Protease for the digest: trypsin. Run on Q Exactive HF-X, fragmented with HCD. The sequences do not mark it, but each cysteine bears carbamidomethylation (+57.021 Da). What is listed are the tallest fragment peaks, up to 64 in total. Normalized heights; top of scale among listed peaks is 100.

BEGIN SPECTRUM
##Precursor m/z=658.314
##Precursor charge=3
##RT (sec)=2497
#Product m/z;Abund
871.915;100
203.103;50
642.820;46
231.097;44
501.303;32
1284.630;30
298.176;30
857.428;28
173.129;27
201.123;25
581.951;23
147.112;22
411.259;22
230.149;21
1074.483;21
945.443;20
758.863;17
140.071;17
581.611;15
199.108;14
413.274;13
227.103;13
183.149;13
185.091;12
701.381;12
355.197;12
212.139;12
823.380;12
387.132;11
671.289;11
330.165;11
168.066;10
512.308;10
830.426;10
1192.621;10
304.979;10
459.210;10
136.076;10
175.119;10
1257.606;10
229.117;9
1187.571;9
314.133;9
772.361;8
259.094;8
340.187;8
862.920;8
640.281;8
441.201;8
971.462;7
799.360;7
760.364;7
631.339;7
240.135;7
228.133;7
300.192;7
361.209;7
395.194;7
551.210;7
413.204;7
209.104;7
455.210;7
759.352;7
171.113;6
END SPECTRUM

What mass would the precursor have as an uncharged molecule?
A neutral mass of 1971.920 Da follows from (m/z − 1.00728) × 3.

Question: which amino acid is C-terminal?
Lysine, symbol K.

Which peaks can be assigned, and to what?
y1	147.112
y4	501.303
y6	701.381
y7	830.426
y8	945.443
y9	1074.483
y10	1187.571
y11	1284.630
y11²⁺	642.820
y15²⁺	871.915
y15³⁺	581.611
b2	231.097
y15-H2O²⁺	862.920
b3-H2O	314.133
b4-H2O	413.204
b6-H2O	671.289
a2	203.103
TV-CO internal	173.129
EP-CO internal	199.108
TV internal	201.123
EP internal	227.103
VE internal	229.117
EE internal	259.094
ETV internal	330.165
EPI internal	340.187
PEK internal	355.197
VEEP internal	455.210
ETVE internal	459.210

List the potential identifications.
TETVEEPIEDEAEPEKK, very strong, 99%